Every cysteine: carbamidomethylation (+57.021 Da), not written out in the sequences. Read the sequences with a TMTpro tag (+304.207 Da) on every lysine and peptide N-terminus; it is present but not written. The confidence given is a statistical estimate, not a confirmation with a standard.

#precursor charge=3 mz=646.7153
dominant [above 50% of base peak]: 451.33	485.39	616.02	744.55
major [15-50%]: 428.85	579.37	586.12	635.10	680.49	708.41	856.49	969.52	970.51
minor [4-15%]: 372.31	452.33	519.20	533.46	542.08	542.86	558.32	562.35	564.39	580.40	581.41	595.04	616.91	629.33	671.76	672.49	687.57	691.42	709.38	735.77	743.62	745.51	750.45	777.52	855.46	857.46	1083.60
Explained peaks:
y1 +K: 451.33
y2 +Q: 579.37
y3 +E: 708.41
y4 +F: 855.46
y5 +N: 969.52
y6++ +I: 542.08
b3 +GPV: 558.32
b5++ +QG: 372.31
b6 +I: 856.49
b6++: 428.85
b7++ +I: 485.39
b8 +N: 1083.60
b9++ +F: 616.02
b10++ +E: 680.49
b11++ +Q: 744.55
y2-NH3: 562.35
y1 isotope: 452.33
y2 isotope: 580.40
y3 isotope: 709.38
b6 isotope: 857.46
y5 isotope: 970.51
Leading candidate: GPVQGIINFEQK, probability 99%
Modifications: only the fixed ones
Molecular formula: C76[13C]14H146N18[15N]4O24
Backbone bonds with an ion: 8 of 11
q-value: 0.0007
Protein match: Superoxide dismutase [Cu-Zn] (SOD1, P00441)
Protein positions: 13-24
Order not fixed by the main ion series: G1-V3, Q4-G5

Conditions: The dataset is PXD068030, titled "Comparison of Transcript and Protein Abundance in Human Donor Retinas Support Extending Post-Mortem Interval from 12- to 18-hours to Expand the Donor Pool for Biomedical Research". Species sampled: Homo sapiens. Experimental condition: material: retina (macular punch inferior to fovea); mixed in multiplex: post-mortem interval 12 h and 18 h, 7 donors; fraction: high pH fraction 31% acetonitrile. Cleavage enzyme: trypsin. Instrument: Orbitrap Eclipse; fragmentation: CID. Expect fragment mass errors of up to 0.5 m/z.